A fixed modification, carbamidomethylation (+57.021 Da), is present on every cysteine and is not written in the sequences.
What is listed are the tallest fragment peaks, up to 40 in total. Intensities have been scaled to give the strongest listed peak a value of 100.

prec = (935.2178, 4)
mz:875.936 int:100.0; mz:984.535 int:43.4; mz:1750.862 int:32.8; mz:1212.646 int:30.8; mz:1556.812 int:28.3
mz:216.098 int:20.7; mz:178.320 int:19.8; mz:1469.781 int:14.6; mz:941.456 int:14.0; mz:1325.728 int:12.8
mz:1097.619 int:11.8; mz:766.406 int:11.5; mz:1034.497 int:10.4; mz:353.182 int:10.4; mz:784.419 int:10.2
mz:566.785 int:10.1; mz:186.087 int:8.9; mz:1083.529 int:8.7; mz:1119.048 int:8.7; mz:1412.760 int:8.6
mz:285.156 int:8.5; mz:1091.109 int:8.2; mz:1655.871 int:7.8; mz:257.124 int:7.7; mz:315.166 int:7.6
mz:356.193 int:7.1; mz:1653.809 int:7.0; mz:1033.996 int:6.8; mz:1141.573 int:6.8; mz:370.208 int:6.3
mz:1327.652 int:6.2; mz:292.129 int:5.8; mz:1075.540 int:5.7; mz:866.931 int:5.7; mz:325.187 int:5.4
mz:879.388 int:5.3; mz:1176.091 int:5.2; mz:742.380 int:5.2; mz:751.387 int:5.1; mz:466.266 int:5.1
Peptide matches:
- QQIIDSVYQGAGQLAVNAMPPTQWSYDTTIKDAK, probability 0.90
PTMs: none; Error: +0.4 ppm; Share of listed intensity explained: 55%; Neutral mass: 3736.842 Da; Order not fixed by the main ion series: I4-V7, Y8-Q9, G10-L14, N17-A18, P21-Q23, S25-K34
Identified fragments:
186.09 int QG
257.12 b2
285.16 int AVN
292.13 int YQ
315.17 y3-H2O
353.18 b3-NH3
356.19 int AVNA
370.21 b3
466.27 b4-NH3
766.41 b7-H2O
784.42 b7
866.93 y15-H2O++
875.94 y15++
941.46 y16++
1034.00 y18++
1034.50 y18++ 13C
1075.54 b9
1083.53 y19++
1119.05 y20++
1141.57 y10
1327.65 y11
1653.81 y14
1750.86 y15

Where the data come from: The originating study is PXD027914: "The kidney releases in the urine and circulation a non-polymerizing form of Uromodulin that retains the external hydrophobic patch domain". Experimental condition: organism: Homo sapiens; method: Orbitrap Fusion Lumos, trypsin digest, EThcD. Peptides were produced with trypsin as the protease. The experiment used HCD for fragmentation.